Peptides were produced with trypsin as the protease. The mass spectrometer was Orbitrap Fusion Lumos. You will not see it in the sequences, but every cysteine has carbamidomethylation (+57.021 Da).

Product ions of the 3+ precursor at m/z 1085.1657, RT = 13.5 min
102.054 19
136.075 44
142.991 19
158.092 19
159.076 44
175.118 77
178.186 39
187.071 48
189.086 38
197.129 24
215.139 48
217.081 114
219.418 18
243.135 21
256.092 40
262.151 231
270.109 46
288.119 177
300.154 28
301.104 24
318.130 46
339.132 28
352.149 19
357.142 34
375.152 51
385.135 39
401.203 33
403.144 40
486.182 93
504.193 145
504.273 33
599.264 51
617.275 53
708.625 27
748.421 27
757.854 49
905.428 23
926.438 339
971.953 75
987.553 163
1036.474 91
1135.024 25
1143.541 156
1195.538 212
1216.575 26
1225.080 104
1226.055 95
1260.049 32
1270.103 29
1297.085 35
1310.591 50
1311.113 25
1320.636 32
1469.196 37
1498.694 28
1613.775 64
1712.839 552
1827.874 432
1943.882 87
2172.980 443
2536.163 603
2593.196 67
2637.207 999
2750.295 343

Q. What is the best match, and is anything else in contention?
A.
#1 TDTGEITSYITEDDVVYRPGDCVYIESR (0.99)

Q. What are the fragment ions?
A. 175.118 (y1) | 262.151 (y2) | 504.273 (y4) | 926.438 (y7) | 1195.538 (y10) | 757.854 (y12^2) | 1613.775 (y13) | 1712.839 (y14) | 1827.874 (y15) | 971.953 (y16^2) | 1036.474 (y17^2) | 2172.980 (y18) | 1143.541 (y19^2) | 1225.080 (y20^2) | 2536.163 (y21) | 2637.207 (y22) | 2750.295 (y23) | 217.081 (b2) | 318.130 (b3) | 375.152 (b4) | 504.193 (b5) | 617.275 (b6) | 158.092 (y1-17) | 905.428 (y15-18^2) | 1135.024 (y19-17^2) | 1310.591 (y22-17^2) | 357.142 (b4-18) | 486.182 (b5-18) | 599.264 (b6-18) | 189.086 (a2) | 159.076 (TG internal) | 187.071 (GE internal) | 197.129 (IT-18 internal) | 215.139 (IT internal) | 243.135 (EI internal) | 270.109 (PGD internal) | 288.119 (TGE internal) | 300.154 (GEI internal) | 352.149 (TSY internal) | 401.203 (TGEI internal) | 403.144 (DTGE internal) | 102.054 (imm(E)) | 136.075 (imm(Y))

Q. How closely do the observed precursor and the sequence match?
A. Calc. m/z 1085.1662, error -0.5 ppm.

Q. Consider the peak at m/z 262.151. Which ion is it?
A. m/z 262.151 represents y2, namely the last 2 residues (SR), charge 1+.